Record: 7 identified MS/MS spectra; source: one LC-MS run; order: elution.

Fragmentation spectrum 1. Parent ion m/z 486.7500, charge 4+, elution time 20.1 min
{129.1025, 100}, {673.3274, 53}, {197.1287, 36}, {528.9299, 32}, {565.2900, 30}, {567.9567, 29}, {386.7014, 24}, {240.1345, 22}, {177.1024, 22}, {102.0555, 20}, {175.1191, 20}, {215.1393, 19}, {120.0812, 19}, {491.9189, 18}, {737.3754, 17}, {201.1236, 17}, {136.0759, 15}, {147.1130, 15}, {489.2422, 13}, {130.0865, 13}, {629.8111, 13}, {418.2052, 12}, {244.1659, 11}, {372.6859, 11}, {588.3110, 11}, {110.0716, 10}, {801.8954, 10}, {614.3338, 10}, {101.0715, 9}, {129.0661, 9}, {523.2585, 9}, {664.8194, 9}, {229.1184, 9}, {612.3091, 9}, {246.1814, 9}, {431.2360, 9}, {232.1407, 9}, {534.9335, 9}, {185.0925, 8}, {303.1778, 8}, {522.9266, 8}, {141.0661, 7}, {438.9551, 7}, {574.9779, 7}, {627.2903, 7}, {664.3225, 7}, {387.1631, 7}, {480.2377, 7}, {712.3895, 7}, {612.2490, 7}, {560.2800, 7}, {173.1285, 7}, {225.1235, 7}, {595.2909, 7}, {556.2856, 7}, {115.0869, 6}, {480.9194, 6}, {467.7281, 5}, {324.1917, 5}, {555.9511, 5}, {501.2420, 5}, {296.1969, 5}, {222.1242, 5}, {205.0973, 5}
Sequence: ELVEKSEAVRQDEQQR
How sure: 99%
Other candidates: none
Calculated mass: 1942.9708 Da
Mass error: +0.0 ppm
Protein match: Ribosome-binding protein 1 (RRBP1, Q9P2E9)
Organism: Homo sapiens
Order taken from the database: E1-L2, A8-V9, R10-D12
Assigned peaks: immonium Q = 101.0715, a1 = 102.0555, y1 = 175.1191, a2 = 215.1393, b2-18 = 225.1235, y2 = 303.1778, b3-18 = 324.1917, y3 = 431.2360, y7^2 = 480.2377, y12^3 = 491.9189, y13^3 = 534.9335, y9-18^2 = 556.2856, y4 = 560.2800, y9^2 = 565.2900, y14^3 = 567.9567, y10^2 = 629.8111, y11-18^2 = 664.3225, y11-17^2 = 664.8194, y11^2 = 673.3274, y12^2 = 737.3754, y13^2 = 801.8954

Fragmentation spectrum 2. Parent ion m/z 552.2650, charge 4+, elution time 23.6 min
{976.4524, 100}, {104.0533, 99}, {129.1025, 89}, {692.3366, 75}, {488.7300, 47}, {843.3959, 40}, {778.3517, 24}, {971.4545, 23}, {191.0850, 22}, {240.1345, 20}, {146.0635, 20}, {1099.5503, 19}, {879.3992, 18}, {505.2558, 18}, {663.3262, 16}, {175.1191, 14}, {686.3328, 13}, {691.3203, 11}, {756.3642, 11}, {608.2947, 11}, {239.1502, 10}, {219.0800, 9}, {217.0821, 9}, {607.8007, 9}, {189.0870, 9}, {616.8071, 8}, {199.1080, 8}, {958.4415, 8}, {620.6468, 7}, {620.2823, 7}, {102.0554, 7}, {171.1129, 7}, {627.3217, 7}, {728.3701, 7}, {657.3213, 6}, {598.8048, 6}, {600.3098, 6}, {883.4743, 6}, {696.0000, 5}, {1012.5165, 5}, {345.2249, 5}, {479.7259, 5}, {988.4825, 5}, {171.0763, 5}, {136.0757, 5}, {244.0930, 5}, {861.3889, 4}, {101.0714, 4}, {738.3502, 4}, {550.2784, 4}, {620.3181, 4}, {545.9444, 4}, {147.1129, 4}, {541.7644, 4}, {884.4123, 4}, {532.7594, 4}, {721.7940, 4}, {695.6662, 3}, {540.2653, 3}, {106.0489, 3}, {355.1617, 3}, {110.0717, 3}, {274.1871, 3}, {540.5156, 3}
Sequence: MSENLRGADQKPTSADC[+57.0215]AVR
How sure: 99%
Other candidates: none
Calculated mass: 2205.0266 Da
Mass error: +1.9 ppm
Protein match: SURP and G-patch domain-containing protein 2 (SUGP2, Q8IX01)
Organism: Homo sapiens
Order taken from the database: N4-R6, G7-D9, Q10-K11
Assigned peaks: immonium Q = 101.0714, immonium E = 102.0554, immonium M = 104.0533, int(TS-18) = 171.0763, int(AV) = 171.1129, y1 = 175.1191, int(TS) = 189.0870, a2 = 191.0850, int(PT) = 199.1080, int(SE) = 217.0821, b2 = 219.0800, int(EN) = 244.0930, y2 = 274.1871, y3 = 345.2249, y9-18^2 = 479.7259, y9^2 = 488.7300, y4 = 505.2558, y11-18^2 = 607.8007, y11-17^2 = 608.2947, y11^2 = 616.8071, y5 = 620.2823, y17^3 = 620.3181, y17^3 isotope = 620.6468, y18^3 = 663.3262, y6 = 691.3203, y19^3 = 692.3366, y14^2 = 738.3502, y7 = 778.3517, y8-18 = 861.3889, y8 = 879.3992, y9-18 = 958.4415, y9 = 976.4524

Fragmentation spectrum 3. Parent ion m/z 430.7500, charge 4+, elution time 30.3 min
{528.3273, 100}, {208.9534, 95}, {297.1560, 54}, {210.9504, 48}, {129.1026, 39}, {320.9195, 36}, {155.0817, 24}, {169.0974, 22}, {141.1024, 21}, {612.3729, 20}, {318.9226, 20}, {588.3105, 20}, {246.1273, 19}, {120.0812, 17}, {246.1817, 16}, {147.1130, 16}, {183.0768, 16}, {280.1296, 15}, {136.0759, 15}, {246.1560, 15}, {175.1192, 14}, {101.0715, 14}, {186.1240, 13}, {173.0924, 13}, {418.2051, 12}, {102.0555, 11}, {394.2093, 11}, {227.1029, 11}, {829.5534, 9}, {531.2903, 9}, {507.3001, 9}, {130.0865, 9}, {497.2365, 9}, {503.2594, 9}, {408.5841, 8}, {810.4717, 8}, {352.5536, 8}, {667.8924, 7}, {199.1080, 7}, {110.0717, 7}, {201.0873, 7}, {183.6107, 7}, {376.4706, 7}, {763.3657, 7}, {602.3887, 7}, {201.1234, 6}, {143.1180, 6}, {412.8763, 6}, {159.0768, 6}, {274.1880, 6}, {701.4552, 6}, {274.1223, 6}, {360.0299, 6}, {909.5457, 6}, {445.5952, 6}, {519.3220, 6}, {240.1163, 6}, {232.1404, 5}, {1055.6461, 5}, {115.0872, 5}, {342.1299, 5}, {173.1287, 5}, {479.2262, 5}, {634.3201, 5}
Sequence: EAPAQPAPEKVKVEVK
How sure: 90%
Other candidates: none
Calculated mass: 1718.9567 Da
Mass error: +8.2 ppm
Protein match: Splicing factor 3A subunit 2 (SF3A2, Q15428)
Organism: Homo sapiens
Order taken from the database: E1-A2, P3-Q5, P6-A7, P8-E9, K12-E14
Assigned peaks: immonium Q = 101.0715, a1 = 102.0555, y1-18 = 129.1026, y1-17 = 130.0865, y1 = 147.1130, a2 = 173.0924, b2-18 = 183.0768, b2 = 201.0873, y2 = 246.1817, b3-18 = 280.1296, int(PAQ) = 297.1560, y9^3 = 352.5536, int(PAQP) = 394.2093, y11^3 = 408.5841, b5-18 = 479.2262, b5 = 497.2365, y14^3 = 507.3001, y9-18^2 = 519.3220, y9^2 = 528.3273, y5 = 602.3887, y11^2 = 612.3729, y12-17^2 = 667.8924, y6 = 701.4552, y7 = 829.5534, y9 = 1055.6461

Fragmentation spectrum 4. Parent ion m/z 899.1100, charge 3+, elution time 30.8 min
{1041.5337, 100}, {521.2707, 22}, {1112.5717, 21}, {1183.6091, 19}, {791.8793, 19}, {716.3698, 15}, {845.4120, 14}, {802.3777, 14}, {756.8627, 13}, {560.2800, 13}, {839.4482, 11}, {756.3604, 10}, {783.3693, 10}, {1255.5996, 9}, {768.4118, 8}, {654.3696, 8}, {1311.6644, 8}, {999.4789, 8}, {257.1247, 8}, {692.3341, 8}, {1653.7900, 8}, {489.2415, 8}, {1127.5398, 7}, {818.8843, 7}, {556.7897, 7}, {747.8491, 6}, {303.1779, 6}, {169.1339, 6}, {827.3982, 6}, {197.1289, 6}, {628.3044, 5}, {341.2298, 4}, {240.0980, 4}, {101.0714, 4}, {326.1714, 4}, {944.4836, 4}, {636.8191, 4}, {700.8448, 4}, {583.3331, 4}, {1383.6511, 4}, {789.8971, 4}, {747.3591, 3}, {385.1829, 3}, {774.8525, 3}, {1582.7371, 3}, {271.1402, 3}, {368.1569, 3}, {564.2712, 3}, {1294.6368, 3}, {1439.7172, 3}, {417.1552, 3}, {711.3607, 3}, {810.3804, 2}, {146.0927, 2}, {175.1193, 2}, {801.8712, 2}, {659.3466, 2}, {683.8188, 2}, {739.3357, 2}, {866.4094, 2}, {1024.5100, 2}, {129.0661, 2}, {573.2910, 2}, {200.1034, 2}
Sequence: ALRNQANAC[+57.0215]QQQQAAPVEGVAGEQR via the M+1 peak
How sure: 90%
Other candidates: none
Calculated mass: 2693.3052 Da
Protein match: Spectrin alpha chain, erythrocytic 1 (SPTA1, P02549)
Organism: Homo sapiens
Order taken from the database: A1-R3, N4-Q5, G22-E23
Assigned peaks: immonium Q = 101.0714, int(AG) = 129.0661, int(PV-28) = 169.1339, y1 = 175.1193, int(PV) = 197.1289, int(QA) = 200.1034, int(QQ) = 257.1247, int(QAA) = 271.1402, y2 = 303.1779, int(PVE) = 326.1714, b3 = 341.2298, int(QQQ) = 385.1829, int(C[+57.0215]QQ) = 417.1552, y4 = 489.2415, y10^2 = 521.2707, y11^2 = 556.7897, y5 = 560.2800, b10^2 = 564.2712, b5 = 583.3331, b11^2 = 628.3044, b6 = 654.3696, y6 = 659.3466, b12-17^2 = 683.8188, b12^2 = 692.3341, y14-18^2 = 711.3607, y7 = 716.3698, b13-18^2 = 747.3591, b13-17^2 = 747.8491, b13^2 = 756.3604, b13^2 isotope = 756.8627, b7 = 768.4118, b14-17^2 = 783.3693, b14^2 = 791.8793, b15-17^2 = 818.8843, b15^2 = 827.3982, b8 = 839.4482, y8 = 845.4120, y9 = 944.4836, b9 = 999.4789, y10-17 = 1024.5100, y10 = 1041.5337, y11 = 1112.5717, b10 = 1127.5398, y12 = 1183.6091, b11 = 1255.5996, y13-17 = 1294.6368, y13 = 1311.6644, b12 = 1383.6511, y14 = 1439.7172, b15 = 1653.7900

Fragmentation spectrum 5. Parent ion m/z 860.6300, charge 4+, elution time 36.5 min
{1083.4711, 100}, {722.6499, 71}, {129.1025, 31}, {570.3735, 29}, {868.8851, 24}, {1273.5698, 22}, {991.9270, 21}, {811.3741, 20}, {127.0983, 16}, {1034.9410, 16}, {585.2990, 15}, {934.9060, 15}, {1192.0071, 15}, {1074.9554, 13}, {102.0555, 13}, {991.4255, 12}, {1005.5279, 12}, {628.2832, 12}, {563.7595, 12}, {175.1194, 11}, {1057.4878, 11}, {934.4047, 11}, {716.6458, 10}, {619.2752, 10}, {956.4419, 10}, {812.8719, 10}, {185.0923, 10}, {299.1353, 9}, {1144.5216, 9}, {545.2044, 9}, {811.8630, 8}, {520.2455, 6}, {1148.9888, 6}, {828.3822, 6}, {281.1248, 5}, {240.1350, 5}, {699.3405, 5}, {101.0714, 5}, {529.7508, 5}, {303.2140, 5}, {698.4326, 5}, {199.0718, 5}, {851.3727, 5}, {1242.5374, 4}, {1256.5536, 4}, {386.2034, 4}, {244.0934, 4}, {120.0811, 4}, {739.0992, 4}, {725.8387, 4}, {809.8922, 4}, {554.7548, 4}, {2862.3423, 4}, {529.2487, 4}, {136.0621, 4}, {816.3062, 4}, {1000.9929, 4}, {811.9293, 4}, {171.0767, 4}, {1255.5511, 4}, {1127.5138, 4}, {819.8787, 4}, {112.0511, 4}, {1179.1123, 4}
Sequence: KQEAQNEQTSEPSNMDGNSGDADC[+57.0215]FQPAVKR via the M+1 peak
How sure: 90%
Other candidates: none
Calculated mass: 3437.4848 Da
Protein match: General transcription factor IIH subunit 1 (GTF2H1, P32780)
Organism: Homo sapiens
Order taken from the database: K1-E3, A4-Q5, G17-N18, S19-D23, C24-F25, P27-V29
Assigned peaks: immonium Q = 101.0714, immonium E = 102.0555, b2-18^2 = 120.0811, y1 = 175.1194, b3-17^2 = 185.0923, b2-17 = 240.1350, int(NE) = 244.0934, int(PSN-18) = 281.1248, int(PSN) = 299.1353, y2 = 303.2140, b3 = 386.2034, b9-18^2 = 520.2455, b9^2 = 529.2487, b9^2 isotope = 529.7508, int(PSNMD) = 545.2044, b10-18^2 = 563.7595, y5 = 570.3735, b5 = 585.2990, b11-18^2 = 628.2832, y6 = 698.4326, b6 = 699.3405, y20^3 = 722.6499, y13^2 = 725.8387, y15^2 = 811.3741, b7 = 828.3822, y16^2 = 868.8851, y17^2 = 934.4047, y17^2 isotope = 934.9060, b8 = 956.4419, y18^2 = 991.4255, y18^2 isotope = 991.9270, y8 = 1005.5279, y19^2 = 1034.9410, b9 = 1057.4878, y20-17^2 = 1074.9554, y20^2 = 1083.4711, b10 = 1144.5216, b11-18 = 1255.5511, b11-18 isotope = 1256.5536, b11 = 1273.5698

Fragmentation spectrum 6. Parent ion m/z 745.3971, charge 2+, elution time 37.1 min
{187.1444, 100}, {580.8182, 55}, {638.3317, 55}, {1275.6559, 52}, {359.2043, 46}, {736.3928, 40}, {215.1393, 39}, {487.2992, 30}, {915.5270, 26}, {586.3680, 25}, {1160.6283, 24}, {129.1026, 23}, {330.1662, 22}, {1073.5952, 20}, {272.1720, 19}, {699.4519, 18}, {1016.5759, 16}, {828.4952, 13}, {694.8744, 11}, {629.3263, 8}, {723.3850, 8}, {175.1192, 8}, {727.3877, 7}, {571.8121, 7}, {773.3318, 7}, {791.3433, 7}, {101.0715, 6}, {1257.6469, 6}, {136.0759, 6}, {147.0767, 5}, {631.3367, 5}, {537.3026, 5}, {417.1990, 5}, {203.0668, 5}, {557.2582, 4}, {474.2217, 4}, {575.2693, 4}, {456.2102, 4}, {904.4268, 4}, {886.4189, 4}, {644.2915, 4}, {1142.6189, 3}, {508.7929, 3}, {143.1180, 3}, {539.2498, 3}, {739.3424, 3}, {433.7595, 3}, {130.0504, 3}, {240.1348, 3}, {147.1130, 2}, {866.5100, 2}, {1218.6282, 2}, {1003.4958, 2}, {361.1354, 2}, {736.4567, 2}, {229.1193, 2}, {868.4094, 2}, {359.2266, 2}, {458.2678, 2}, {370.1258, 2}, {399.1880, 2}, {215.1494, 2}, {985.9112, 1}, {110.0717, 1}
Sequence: TLDSGTSEIVKSPR
How sure: 99%
Other candidates: none
Calculated mass: 1488.7784 Da
Mass error: +0.8 ppm
Protein match: ESF1 homolog (ESF1, Q9H501)
Organism: Homo sapiens
Order taken from the database: none
Assigned peaks: y1 = 175.1192, a2 = 187.1444, int(DS) = 203.0668, b2 = 215.1393, int(LD) = 229.1193, y2 = 272.1720, b3 = 330.1662, y3 = 359.2043, int(DSGT) = 361.1354, b4-18 = 399.1880, b4 = 417.1990, b5-18 = 456.2102, y8^2 = 458.2678, b5 = 474.2217, y4 = 487.2992, y9^2 = 508.7929, y10^2 = 537.3026, b6-18 = 557.2582, y11-18^2 = 571.8121, b6 = 575.2693, y11^2 = 580.8182, y5 = 586.3680, y12-18^2 = 629.3263, y12^2 = 638.3317, b7-18 = 644.2915, y13^2 = 694.8744, y6 = 699.4519, precursor-18^2 = 736.3928, b8-18 = 773.3318, b8 = 791.3433, y7 = 828.4952, b9-18 = 886.4189, b9 = 904.4268, y8 = 915.5270, b10 = 1003.4958, y9 = 1016.5759, y10 = 1073.5952, y11-18 = 1142.6189, y11 = 1160.6283, b12 = 1218.6282, y12-18 = 1257.6469, y12 = 1275.6559

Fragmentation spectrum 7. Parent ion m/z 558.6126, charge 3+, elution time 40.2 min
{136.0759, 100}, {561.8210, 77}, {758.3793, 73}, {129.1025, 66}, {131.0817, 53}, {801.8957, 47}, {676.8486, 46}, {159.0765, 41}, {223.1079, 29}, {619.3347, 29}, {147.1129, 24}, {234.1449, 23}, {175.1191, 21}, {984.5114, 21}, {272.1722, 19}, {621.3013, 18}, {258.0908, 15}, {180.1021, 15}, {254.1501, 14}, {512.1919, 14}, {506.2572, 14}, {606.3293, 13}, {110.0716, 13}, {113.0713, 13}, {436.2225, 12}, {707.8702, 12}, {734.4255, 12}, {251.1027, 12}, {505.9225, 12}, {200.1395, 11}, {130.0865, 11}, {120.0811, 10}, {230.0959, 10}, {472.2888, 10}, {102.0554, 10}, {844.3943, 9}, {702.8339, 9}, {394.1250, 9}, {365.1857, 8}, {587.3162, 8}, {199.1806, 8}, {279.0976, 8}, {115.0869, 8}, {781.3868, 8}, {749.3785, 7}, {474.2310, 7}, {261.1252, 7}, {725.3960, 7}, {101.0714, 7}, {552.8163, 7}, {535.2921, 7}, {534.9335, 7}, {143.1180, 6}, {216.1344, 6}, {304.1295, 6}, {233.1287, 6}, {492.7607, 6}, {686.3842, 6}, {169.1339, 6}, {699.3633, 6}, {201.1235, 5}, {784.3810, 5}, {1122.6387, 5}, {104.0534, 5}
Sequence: ASYDDPYKKAVAMSK
How sure: 99%
Other candidates: none
Calculated mass: 1672.8131 Da
Mass error: +1.7 ppm
Protein match: RNA-binding protein 14 (RBM14, Q96PK6)
Organism: Homo sapiens
Order taken from the database: P6-K8
Assigned peaks: immonium M = 104.0534, y1-18 = 129.1025, y1-17 = 130.0865, a2 = 131.0817, immonium Y = 136.0759, y1 = 147.1129, b2 = 159.0765, int(KA) = 200.1395, y2-18 = 216.1344, int(SY-28) = 223.1079, int(PY-28) = 233.1287, y2 = 234.1449, int(SY) = 251.1027, int(PY) = 261.1252, int(YD) = 279.0976, b3-18 = 304.1295, y3 = 365.1857, int(YDD) = 394.1250, y4 = 436.2225, y13^3 = 505.9225, y13^3 isotope = 506.2572, y14^3 = 534.9335, y5 = 535.2921, y10-18^2 = 552.8163, y10^2 = 561.8210, y6 = 606.3293, y11^2 = 619.3347, y12^2 = 676.8486, y7 = 734.4255, y13-18^2 = 749.3785, y13^2 = 758.3793, y14^2 = 801.8957, y10 = 1122.6387

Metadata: The sample under study is from Homo sapiens. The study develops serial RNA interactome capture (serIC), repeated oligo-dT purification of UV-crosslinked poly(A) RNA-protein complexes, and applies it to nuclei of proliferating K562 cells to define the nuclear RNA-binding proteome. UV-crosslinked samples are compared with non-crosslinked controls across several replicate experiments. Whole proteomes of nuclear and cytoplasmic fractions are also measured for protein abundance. Recorded for this sample: strain: K562; material: nuclear fraction; extract: total protein; method: nanoLC-MS/MS Q Exactive Plus, data-dependent. Digested with trypsin. For these spectra the fragmentation method was HCD.